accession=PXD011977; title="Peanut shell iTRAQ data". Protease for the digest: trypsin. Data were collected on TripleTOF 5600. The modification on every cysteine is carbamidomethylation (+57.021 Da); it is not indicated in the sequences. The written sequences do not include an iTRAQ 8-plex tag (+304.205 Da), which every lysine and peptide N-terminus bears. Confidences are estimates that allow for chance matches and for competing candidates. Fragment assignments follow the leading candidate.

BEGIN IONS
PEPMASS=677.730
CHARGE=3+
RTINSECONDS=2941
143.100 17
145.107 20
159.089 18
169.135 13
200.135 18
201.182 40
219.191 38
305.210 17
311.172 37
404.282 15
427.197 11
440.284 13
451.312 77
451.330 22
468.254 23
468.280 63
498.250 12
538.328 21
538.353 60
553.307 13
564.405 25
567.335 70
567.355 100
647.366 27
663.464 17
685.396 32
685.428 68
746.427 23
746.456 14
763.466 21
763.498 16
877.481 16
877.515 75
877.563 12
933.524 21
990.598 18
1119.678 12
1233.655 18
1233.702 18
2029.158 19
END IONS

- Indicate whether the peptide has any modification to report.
  No reportable modification.

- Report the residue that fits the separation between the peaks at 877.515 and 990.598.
  The residue mass of leucine or isoleucine (L/I) is 113.084, which matches the gap of 113.083.

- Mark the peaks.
  451.31 → y1 +K
538.35 → y2 +S
685.43 → y3 +F
468.28 → b1 +Y
567.34 → b2 +V
763.47 → b4 +PV
877.52 → b5 +N
990.60 → b6 +L
1233.66 → b8 +EN
440.28 → a1
311.17 → internal PVN

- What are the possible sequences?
  YVPVNLENIFSK (confidence 99%)